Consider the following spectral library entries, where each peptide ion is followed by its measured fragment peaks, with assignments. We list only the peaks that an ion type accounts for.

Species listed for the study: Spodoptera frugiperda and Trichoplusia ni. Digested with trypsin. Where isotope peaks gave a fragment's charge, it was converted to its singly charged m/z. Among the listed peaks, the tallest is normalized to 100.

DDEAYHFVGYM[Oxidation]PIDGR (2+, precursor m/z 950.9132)
110.0717  74 = H immonium
120.0811  9 = F immonium
136.0759  15 = Y immonium
158.0925  6 = y1-NH3
175.1193  26 = y1
201.0869  8 = internal EA
231.0613  23 = b2
232.1406  100 = y2
257.1404  16 = internal HF-CO
285.1345  24 = internal HF
301.1300  15 = internal YH
316.1154  5 = internal DEA
326.1729  6 = internal PID
347.1676  7 = y3
360.1039  37 = b3
384.2029  5 = internal HFV
413.1299  4 = b4-H2O
431.1411  37 = b4
448.1972  9 = internal YHF
557.3056  24 = y5
640.3428  12 = y6-CH4SO
654.3192  6 = y11++
703.2652  18 = a6
731.2620  38 = b6
803.4052  12 = y7-CH4SO
850.3365  13 = a7
860.4289  67 = y8-CH4SO
878.3326  29 = b7
924.4216  22 = y8
959.4971  65 = y9-CH4SO
977.4039  13 = b8
1023.4918  19 = y9
1034.4198  6 = b9
1106.5654  78 = y10-CH4SO
1170.5580  20 = y10
1243.6227  59 = y11-CH4SO
1307.6229  9 = y11
1406.6821  4 = y12-CH4SO
P(correct): 0.99

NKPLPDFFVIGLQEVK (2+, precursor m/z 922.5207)
120.0809  11 = F immonium
129.1023  100 = y1-H2O
130.0863  11 = y1-NH3
147.1127  21 = y1
225.1349  12 = b2-H2O
226.1185  51 = b2-NH3
243.1470  21 = b2
246.1810  13 = y2
339.1656  70 = internal QEV-H2O
357.1754  16 = internal QEV
357.2130  9 = y3-H2O
360.1550  25 = internal PDF
436.2556  15 = b4-NH3
453.2817  12 = b4
503.2824  14 = y4
507.2239  18 = internal PDFF
606.2921  25 = internal PDFFV
673.3872  43 = y6
719.3749  14 = internal PDFFVI
786.4709  31 = y7
885.5406  17 = y8
1179.6809  15 = y10
1391.7546  61 = y12
1601.8892  25 = y14
P(correct): 0.99

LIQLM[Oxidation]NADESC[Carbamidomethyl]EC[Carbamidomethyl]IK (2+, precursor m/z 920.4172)
129.1024  14 = y1-H2O
130.0865  15 = y1-NH3
133.0432  9 = C(cam) immonium
147.1129  27 = y1
199.1807  100 = a2
214.1551  25 = internal IQ-CO
227.1756  51 = b2
242.1501  38 = internal IQ
260.1971  15 = y2
261.1270  10 = internal LM[Oxidation]
262.0859  15 = internal M[Oxidation]N
290.0808  9 = internal C[Carbamidomethyl]E
333.1227  6 = internal M[Oxidation]NA
355.2341  99 = b3
389.1854  14 = internal QLM[Oxidation]
420.2272  41 = y3
450.1108  7 = internal C[Carbamidomethyl]EC[Carbamidomethyl]
468.3187  14 = b4
502.2692  6 = internal IQLM[Oxidation]
531.2603  8 = y4-H2O
537.1441  6 = internal SC[Carbamidomethyl]EC[Carbamidomethyl]
549.2724  20 = y4
709.2974  27 = y5
796.3295  63 = y6
907.3649  14 = y7-H2O
925.3754  43 = y7
1022.3888  7 = y8-H2O
1040.4021  66 = y8
1111.4396  41 = y9
1208.4539  13 = y10-NH3
1225.4822  63 = y10
1308.5200  48 = y11-CH4SO
1372.5182  29 = y11
1421.6028  37 = y12-CH4SO
1485.6053  14 = y12
P(correct): 0.99

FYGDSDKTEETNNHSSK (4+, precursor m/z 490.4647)
110.0716  10 = H immonium
120.0810  100 = F immonium
129.1024  28 = y1-H2O
130.0864  4 = y1-NH3
136.0758  82 = Y immonium
145.0609  5 = internal GD-CO
147.1128  5 = y1
173.0558  7 = internal GD
175.0715  2 = internal SS
193.0973  2 = internal YG-CO
203.0660  2 = internal DS
203.1026  2 = internal TE-CO
221.0920  3 = internal YG
225.0980  2 = internal HS
231.0975  3 = internal TE
234.1448  4 = y2
244.1292  3 = internal DK
252.1092  1 = internal NH
283.1441  28 = a2
311.1367  2 = b2
321.1766  7 = y3
440.2271  1 = y4-H2O
458.2354  4 = y4
555.2517  1 = y5-NH3
572.2789  4 = y5
669.2952  3 = y6-NH3
686.3176  5 = y6
770.3414  3 = y7-NH3
787.3683  7 = y7
898.4031  3 = y8-H2O
916.4086  3 = y8
1027.4449  1 = y9-H2O
1045.4536  3 = y9
1128.4886  2 = y10-H2O
1146.4994  6 = y10
1257.5730  2 = y11-NH3
1274.6005  3 = y11
1459.6364  3 = y13-NH3
1476.6542  5 = y13
1573.6616  2 = y14-H2O
1591.6804  3 = y14
1630.6876  2 = y15-H2O
1648.7028  6 = y15
P(correct): 0.99

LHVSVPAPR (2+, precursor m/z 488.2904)
110.0717  36 = H immonium
169.0974  3 = internal PA
175.1191  9 = y1
209.1404  19 = internal HV-CO
223.1554  22 = a2
237.1347  16 = internal HV
251.1504  99 = b2
255.1454  29 = y2-NH3
272.1718  7 = y2
343.2086  8 = y3
350.2185  19 = b3
419.2402  4 = b4-H2O
423.2359  13 = y4-NH3
440.2620  31 = y4
539.3306  7 = y5
626.3627  81 = y6
725.4306  100 = y7
862.4905  17 = y8
P(correct): 0.99

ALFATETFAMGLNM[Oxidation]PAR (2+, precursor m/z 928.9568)
120.0811  100 = F immonium
157.1336  34 = a2
175.1191  34 = y1
185.1285  50 = b2
302.1521  23 = internal MGL
320.1595  18 = internal FAT
326.1807  12 = y3-NH3
332.1970  50 = b3
343.2084  39 = y3
403.2345  10 = b4
426.2462  7 = y4-CH4SO
486.2684  7 = b5-H2O
490.2451  11 = y4
540.2896  18 = y5-CH4SO
604.2841  14 = y5
653.3759  7 = y6-CH4SO
710.3935  62 = y7-CH4SO
716.3622  6 = b7-H2O
774.3929  41 = y7
841.4322  52 = y8-CH4SO
905.4291  28 = y8
912.4729  77 = y9-CH4SO
976.4683  28 = y9
1059.5432  62 = y10-CH4SO
1123.5425  16 = y10
1160.5906  60 = y11-CH4SO
1224.5876  22 = y11
1289.6285  24 = y12-CH4SO
1390.6754  52 = y13-CH4SO
1461.7096  21 = y14-CH4SO
P(correct): 0.99